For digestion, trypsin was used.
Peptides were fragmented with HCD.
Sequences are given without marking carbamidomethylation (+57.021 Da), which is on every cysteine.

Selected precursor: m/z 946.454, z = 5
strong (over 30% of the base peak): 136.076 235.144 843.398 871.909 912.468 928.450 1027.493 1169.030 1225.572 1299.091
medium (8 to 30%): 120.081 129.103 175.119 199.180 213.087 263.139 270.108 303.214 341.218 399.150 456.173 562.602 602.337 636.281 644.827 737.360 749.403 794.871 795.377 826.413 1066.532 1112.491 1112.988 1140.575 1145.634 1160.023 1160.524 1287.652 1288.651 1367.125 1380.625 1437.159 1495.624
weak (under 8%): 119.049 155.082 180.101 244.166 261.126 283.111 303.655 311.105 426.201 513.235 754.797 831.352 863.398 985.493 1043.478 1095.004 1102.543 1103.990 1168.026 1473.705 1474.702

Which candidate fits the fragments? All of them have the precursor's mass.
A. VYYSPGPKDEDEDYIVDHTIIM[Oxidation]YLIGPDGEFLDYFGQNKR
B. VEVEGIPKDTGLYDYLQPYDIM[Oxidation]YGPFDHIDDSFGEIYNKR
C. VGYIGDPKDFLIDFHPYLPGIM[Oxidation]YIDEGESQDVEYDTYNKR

Answer: A
Counting the matched b and y ions gives 26 for A, 5 for B and 3 for C.

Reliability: 90%
Explained peaks:
120.081,Imm-F
136.076,Imm-Y
155.082,int. PG
175.119,y(1)
213.087,int. PD
235.144,a(2)
261.126,int. IM[Oxidation]
263.139,b(2)
270.108,int. GPD
283.111,int. M[Oxidation]Y-CO
303.214,y(2)
311.105,int. M[Oxidation]Y
399.150,int. PDGE
426.201,b(3)
513.235,b(4)
562.602,y(14)+++
602.337,y(5)
737.360,y(12)++
749.403,y(6)
794.871,y(13)++
795.377,y(13)++ isotope
843.398,y(14)++
863.398,y(15)-NH3++
871.909,y(15)++
912.468,y(7)
928.450,y(16)++
1027.493,y(8)
1066.532,y(18)++
1112.491,b(19)++
1112.988,b(19)++ isotope
1140.575,y(9)
1160.023,b(20)-H2O++
1160.524,b(20)-NH3++
1169.030,b(20)++
1225.572,b(21)++
1287.652,y(10)
1288.651,y(10) isotope
1299.091,b(22)++
1380.625,b(23)++
1437.159,b(24)++
1473.705,y(12)
1474.702,y(12) isotope
1495.624,b(13)